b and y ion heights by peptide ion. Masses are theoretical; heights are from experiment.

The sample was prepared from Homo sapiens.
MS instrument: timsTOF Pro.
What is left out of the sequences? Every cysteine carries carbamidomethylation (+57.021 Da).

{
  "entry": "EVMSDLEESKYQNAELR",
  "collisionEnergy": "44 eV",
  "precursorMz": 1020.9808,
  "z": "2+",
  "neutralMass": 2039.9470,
  "ms2": [[288.203,92,"y2"],[360.159,21,"b3"],[447.191,96,"b4"],[488.283,53,"y4"],[562.218,55,"b5"],[602.326,100,"y5"],[675.302,40,"b6"],[730.384,77,"y6"],[804.344,42,"b7"],[893.448,58,"y7"],[933.387,87,"b8"],[1020.419,74,"b9"],[1021.543,42,"y8"],[1108.575,70,"y9"],[1237.617,74,"y10"]]
}

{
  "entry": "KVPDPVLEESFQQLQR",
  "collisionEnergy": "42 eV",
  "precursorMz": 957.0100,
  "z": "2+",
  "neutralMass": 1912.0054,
  "ms2": [[303.178,38,"y2"],[440.250,43,"b4"],[544.320,100,"y4"],[636.372,80,"b6"],[672.379,16,"y5"],[819.447,57,"y6"],[906.479,52,"y7"],[1035.522,62,"y8"],[1164.564,52,"y9"],[1277.648,54,"y10"],[1473.770,45,"y12"]]
}

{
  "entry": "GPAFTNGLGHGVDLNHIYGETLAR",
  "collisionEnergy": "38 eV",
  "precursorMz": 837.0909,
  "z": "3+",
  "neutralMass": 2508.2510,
  "ms2": [[226.119,53,"b3"],[373.187,63,"b4"],[460.288,100,"y4"],[474.235,74,"b5"],[530.283,34,"y9(2+)"],[587.304,26,"y10(2+)"],[588.278,44,"b6"],[589.330,42,"y5"],[643.846,78,"y11(2+)"],[645.299,83,"b7"],[646.352,63,"y6"],[701.360,66,"y12(2+)"],[725.857,56,"b15(2+)"],[758.383,38,"b8"],[779.405,13,"y14(2+)"],[794.387,14,"b16(2+)"],[809.415,90,"y7"],[815.405,68,"b9"],[847.934,12,"y15(2+)"],[850.929,50,"b17(2+)"],[876.445,73,"y16(2+)"],[922.499,82,"y8"],[932.460,40,"b18(2+)"],[932.987,63,"y17(2+)"],[952.464,13,"b10"],[960.971,27,"b19(2+)"],[961.498,51,"y18(2+)"],[1018.519,82,"y19(2+)"],[1059.558,64,"y9"],[1069.043,49,"y20(2+)"],[1076.016,42,"b21(2+)"],[1108.553,52,"b12"],[1142.577,99,"y21(2+)"],[1168.077,11,"b23(2+)"],[1173.601,11,"y10"],[1178.096,36,"y22(2+)"],[1450.707,14,"b15"]]
}

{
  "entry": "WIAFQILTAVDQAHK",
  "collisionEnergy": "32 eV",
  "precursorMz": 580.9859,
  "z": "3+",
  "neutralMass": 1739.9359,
  "ms2": [[284.172,86,"y2"],[300.171,37,"b2"],[349.185,44,"y6(2+)"],[355.209,67,"y3"],[371.208,8,"b3"],[435.227,24,"y8(2+)"],[483.267,25,"y4"],[518.276,34,"b4"],[598.294,40,"y5"],[646.335,18,"b5"],[685.875,15,"y12(2+)"],[697.363,100,"y6"],[721.394,7,"y13(2+)"],[759.419,15,"b6"],[768.400,86,"y7"],[869.448,43,"y8"],[982.532,40,"y9"],[1095.616,30,"y10"]]
}

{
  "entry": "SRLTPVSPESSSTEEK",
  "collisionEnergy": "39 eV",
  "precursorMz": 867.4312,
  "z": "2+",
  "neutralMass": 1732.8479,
  "ms2": [[276.155,77,"y2"],[458.272,84,"b4"],[506.246,93,"y4"],[654.393,18,"b6"],[680.310,34,"y6"],[741.425,38,"b7"],[767.342,100,"y7"],[967.521,16,"b9"],[993.437,16,"y9"],[1080.469,51,"y10"],[1458.707,41,"b14"]]
}

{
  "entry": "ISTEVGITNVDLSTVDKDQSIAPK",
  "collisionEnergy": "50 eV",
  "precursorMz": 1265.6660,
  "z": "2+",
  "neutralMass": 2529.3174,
  "ms2": [[244.166,100,"y2"],[315.203,48,"y3"],[428.287,53,"y4"],[431.214,34,"b4"],[515.319,31,"y5"],[530.282,87,"b5"],[587.304,29,"b6"],[643.377,25,"y6"],[700.388,12,"b7"],[801.435,30,"b8"],[1129.573,10,"b11"],[1201.642,22,"y11"],[1242.658,37,"b12"],[1288.674,10,"y12"],[1401.758,12,"y13"]]
}

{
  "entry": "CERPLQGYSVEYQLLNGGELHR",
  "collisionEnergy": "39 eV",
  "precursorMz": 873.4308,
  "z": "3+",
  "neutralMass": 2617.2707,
  "ms2": [[312.178,20,"y2"],[391.699,46,"y7(2+)"],[392.692,11,"b6(2+)"],[421.203,34,"b7(2+)"],[425.262,8,"y3"],[446.182,31,"b3"],[448.241,35,"y8(2+)"],[502.735,29,"b8(2+)"],[504.783,39,"y9(2+)"],[546.251,42,"b9(2+)"],[554.305,38,"y4"],[568.812,61,"y10(2+)"],[595.785,21,"b10(2+)"],[611.326,100,"y5"],[650.344,21,"y11(2+)"],[656.318,20,"b5"],[660.306,46,"b11(2+)"],[668.347,58,"y6"],[714.865,6,"y12(2+)"],[741.838,44,"b12(2+)"],[764.399,34,"y13(2+)"],[782.390,57,"y7"],[784.377,32,"b6"],[805.867,29,"b13(2+)"],[841.398,5,"b7"],[862.409,40,"b14(2+)"],[895.474,45,"y8"],[917.958,41,"y16(2+)"],[918.951,28,"b15(2+)"],[975.973,28,"b16(2+)"],[981.987,11,"y17(2+)"],[1004.462,48,"b8"],[1004.483,24,"b17(2+)"],[1008.559,23,"y9"],[1091.494,12,"b9"],[1097.515,12,"b19(2+)"],[1136.617,23,"y10"],[1154.057,7,"b20(2+)"],[1190.562,14,"b10"],[1222.587,24,"b21(2+)"],[1299.680,14,"y11"],[1319.605,19,"b11"],[1428.723,15,"y12"]]
}

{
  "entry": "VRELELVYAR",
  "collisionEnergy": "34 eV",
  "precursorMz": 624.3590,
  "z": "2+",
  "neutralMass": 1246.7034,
  "ms2": [[385.219,46,"b3"],[409.219,93,"y3"],[508.288,82,"y4"],[621.372,78,"y5"],[627.346,97,"b5"],[740.430,33,"b6"],[750.414,81,"y6"],[839.499,100,"b7"],[863.499,85,"y7"],[992.541,60,"y8"],[1002.562,15,"b8"],[1073.599,29,"b9"]]
}

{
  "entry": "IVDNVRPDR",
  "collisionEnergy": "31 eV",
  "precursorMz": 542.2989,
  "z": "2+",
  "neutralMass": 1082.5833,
  "ms2": [[387.199,60,"y3"],[442.230,15,"b4"],[541.298,30,"b5"],[543.300,100,"y4"],[642.368,53,"y5"],[697.399,34,"b6"],[756.411,10,"y6"],[794.452,6,"b7"],[871.438,7,"y7"],[909.479,34,"b8"]]
}

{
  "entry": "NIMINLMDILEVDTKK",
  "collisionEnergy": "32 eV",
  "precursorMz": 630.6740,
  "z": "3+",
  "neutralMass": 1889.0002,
  "ms2": [[228.134,40,"b2"],[359.175,61,"b3"],[360.200,43,"y6(2+)"],[376.255,38,"y3"],[416.742,31,"y7(2+)"],[472.259,37,"b4"],[473.284,38,"y8(2+)"],[491.282,100,"y4"],[530.798,24,"y9(2+)"],[586.302,22,"b5"],[590.351,35,"y5"],[596.318,22,"y10(2+)"],[652.860,25,"y11(2+)"],[699.386,27,"b6"],[709.882,37,"y12(2+)"],[719.393,53,"y6"],[766.424,37,"y13(2+)"],[831.944,59,"y14(2+)"],[832.477,44,"y7"],[872.455,24,"b15(2+)"],[945.453,21,"b8"],[945.562,15,"y8"],[1058.537,20,"b9"],[1060.589,52,"y9"],[1171.621,37,"b10"],[1191.629,35,"y10"]]
}

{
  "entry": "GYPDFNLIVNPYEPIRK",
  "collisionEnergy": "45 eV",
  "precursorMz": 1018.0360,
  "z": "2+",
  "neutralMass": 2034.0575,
  "ms2": [[303.214,21,"y2"],[416.298,26,"y3"],[433.172,18,"b4"],[513.351,100,"y4"],[580.240,42,"b5"],[642.393,32,"y5"],[694.283,21,"b6"],[805.457,9,"y6"],[807.367,32,"b7"],[902.509,42,"y7"],[920.451,46,"b8"],[1016.552,62,"y8"],[1019.520,54,"b9"],[1115.621,33,"y9"],[1133.563,41,"b10"],[1228.705,27,"y10"],[1341.789,8,"y11"],[1455.832,30,"y12"]]
}

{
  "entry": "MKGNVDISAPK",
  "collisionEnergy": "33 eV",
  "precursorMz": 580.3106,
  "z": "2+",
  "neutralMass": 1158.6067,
  "ms2": [[244.166,59,"y2"],[260.143,70,"b2"],[315.203,75,"y3"],[317.164,78,"b3"],[402.235,45,"y4"],[431.207,9,"b4"],[515.319,42,"y5"],[530.276,9,"b5"],[630.346,75,"y6"],[729.414,21,"y7"],[758.387,20,"b7"],[843.457,47,"y8"],[845.419,24,"b8"],[900.479,100,"y9"],[916.456,35,"b9"],[1013.508,21,"b10"],[1028.573,22,"y10"]]
}

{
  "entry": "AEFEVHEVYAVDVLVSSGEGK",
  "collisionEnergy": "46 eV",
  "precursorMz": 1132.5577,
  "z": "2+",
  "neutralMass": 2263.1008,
  "ms2": [[333.177,49,"y3"],[390.198,67,"y4"],[477.198,13,"b4"],[564.262,100,"y6"],[576.266,28,"b5"],[663.331,48,"y7"],[713.325,35,"b6"],[776.415,14,"y8"],[842.368,48,"b7"],[941.436,25,"b8"],[990.510,56,"y10"],[1175.537,40,"b10"],[1274.605,53,"b11"],[1422.747,47,"y14"],[1551.790,25,"y15"]]
}

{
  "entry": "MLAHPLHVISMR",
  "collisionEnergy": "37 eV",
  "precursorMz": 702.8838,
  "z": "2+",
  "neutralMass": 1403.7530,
  "ms2": [[245.132,22,"b2"],[306.159,37,"y2"],[316.169,15,"b3"],[393.191,16,"y3"],[453.228,86,"b4"],[506.276,49,"y4"],[550.281,41,"b5"],[605.344,24,"y5"],[663.365,16,"b6"],[742.403,30,"y6"],[800.424,22,"b7"],[855.487,14,"y7"],[952.540,100,"y8"],[1012.576,12,"b9"],[1089.599,23,"y9"],[1160.636,27,"y10"]]
}